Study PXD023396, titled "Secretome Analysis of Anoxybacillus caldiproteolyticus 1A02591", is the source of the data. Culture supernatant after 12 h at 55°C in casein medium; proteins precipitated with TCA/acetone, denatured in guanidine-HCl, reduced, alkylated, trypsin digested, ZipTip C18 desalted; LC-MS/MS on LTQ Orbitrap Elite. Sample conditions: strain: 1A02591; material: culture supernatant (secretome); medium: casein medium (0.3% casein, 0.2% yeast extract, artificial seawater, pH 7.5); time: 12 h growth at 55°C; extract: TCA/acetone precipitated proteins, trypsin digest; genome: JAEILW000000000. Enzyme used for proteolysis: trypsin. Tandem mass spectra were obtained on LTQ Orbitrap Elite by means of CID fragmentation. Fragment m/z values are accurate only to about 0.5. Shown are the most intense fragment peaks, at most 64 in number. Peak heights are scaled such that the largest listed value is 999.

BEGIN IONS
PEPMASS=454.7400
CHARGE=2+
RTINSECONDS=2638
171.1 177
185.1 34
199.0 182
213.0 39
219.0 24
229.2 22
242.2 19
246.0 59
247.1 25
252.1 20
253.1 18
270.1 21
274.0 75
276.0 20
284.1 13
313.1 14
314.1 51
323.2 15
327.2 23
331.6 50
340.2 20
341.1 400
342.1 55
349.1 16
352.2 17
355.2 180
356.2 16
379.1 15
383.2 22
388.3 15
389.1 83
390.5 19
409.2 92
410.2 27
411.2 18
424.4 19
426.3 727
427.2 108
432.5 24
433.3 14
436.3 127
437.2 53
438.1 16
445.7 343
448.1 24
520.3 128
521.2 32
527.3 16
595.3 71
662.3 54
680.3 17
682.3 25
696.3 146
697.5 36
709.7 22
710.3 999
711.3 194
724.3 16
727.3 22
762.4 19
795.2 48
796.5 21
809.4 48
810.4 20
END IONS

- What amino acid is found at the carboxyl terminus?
  K, that is, lysine.

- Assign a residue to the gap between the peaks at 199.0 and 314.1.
  Here the gap is 115.1, a match for aspartate (D) with its residue mass of 115.0.

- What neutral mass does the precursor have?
  First m/z − 1.00728, then × 2: 907.465 Da.

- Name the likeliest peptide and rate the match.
  VVDFTAEK
Posterior probability: 98%

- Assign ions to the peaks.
  276.0 (y2), 448.1 (y4), 595.3 (y5), 710.3 (y6), 809.4 (y7), 199.0 (b2), 314.1 (b3), 171.1 (a2), 445.7 (precursor-H2O++), 711.3 (y6 isotope), 810.4 (y7 isotope)

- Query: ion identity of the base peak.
  m/z 710.3 = y6; the last 6 residues (DFTAEK), charge 1+.

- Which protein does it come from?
  Aminopeptidase (HNR31_001884, A0A7W0C037), residues 289 to 296.

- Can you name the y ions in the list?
  y2, y4, y5, y6 and y7.

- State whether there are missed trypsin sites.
  No missed sites.